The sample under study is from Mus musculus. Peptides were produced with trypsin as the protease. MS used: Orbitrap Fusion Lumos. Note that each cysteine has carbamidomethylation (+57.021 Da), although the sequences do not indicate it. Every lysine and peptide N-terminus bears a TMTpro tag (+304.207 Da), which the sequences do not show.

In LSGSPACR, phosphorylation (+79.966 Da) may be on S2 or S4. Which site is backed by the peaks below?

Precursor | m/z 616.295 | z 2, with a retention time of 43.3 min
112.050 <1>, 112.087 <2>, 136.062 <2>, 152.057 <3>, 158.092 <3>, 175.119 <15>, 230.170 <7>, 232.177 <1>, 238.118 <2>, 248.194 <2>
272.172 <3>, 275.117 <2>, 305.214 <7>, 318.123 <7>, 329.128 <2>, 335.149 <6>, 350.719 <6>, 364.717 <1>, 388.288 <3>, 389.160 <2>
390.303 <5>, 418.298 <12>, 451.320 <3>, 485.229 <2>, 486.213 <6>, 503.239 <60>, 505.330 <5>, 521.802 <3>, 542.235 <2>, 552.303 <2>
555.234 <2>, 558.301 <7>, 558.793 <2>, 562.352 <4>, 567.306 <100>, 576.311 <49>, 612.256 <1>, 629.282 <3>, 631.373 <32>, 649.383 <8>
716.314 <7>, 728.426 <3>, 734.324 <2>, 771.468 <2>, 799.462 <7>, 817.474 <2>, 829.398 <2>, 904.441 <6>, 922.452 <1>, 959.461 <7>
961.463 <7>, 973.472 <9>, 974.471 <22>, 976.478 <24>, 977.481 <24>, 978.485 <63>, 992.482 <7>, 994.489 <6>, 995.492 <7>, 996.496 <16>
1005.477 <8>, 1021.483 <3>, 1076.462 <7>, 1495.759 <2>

Take b2 at 505.330 and b3 at 562.352: this evidence fits S4 and not S2. The modified site is S4, giving LSGS[+79.9663]PACR.

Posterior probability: 0.99
Fragment ions:
567.306: parent-H3PO4++
503.239: y4
631.373: b4-H3PO4
175.119: y1
418.298: b1
305.214: intact tag
318.123: y2-NH3
799.462: b6-H3PO4
716.314: y7-H3PO4
486.213: y4-NH3
335.149: y2
390.303: a1
505.330: b2
562.352: b3
158.092: y1-NH3
629.282: y6-H3PO4
728.426: b5-H3PO4
112.087: imm R-NH3
485.229: y4-H2O
329.128: int. PAC
389.160: y3-NH3